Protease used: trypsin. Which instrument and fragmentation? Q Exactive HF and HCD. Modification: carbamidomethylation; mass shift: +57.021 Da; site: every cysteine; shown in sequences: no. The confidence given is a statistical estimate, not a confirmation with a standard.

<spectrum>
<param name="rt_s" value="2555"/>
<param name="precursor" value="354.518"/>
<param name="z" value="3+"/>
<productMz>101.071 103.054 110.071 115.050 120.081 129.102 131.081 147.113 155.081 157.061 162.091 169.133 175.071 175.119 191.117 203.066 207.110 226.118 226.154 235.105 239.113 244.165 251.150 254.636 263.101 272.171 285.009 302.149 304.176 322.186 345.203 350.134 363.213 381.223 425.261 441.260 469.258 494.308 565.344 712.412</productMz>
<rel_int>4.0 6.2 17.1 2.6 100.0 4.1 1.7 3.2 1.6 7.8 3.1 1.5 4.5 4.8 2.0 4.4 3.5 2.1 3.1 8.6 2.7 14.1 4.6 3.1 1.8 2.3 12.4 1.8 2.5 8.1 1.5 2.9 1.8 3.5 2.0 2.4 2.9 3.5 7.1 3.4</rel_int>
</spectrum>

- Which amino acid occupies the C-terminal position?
  Lysine, K.

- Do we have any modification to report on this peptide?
  No reportable modification.

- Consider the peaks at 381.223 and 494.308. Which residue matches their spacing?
  Observed 113.085, residue mass 113.084, matched to leucine or isoleucine (L/I).

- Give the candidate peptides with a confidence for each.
    FSDFALHPK, 99%

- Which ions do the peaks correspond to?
  120.081	imm F
110.071	imm H
244.165	y2
235.105	b2
322.186	int ALH
565.344	y5
251.150	int LH
175.071	int SD-CO
203.066	int SD
129.102	y1-H2O
381.223	y3
494.308	y4
207.110	a2
712.412	y6
147.113	y1
226.154	y2-H2O
350.134	b3
469.258	int FALH
191.117	y3^2
263.101	int DF
363.213	y3-H2O

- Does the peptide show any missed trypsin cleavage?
  None present.

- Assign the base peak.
  m/z 120.081 is identified as imm F, representing the immonium ion of phenylalanine.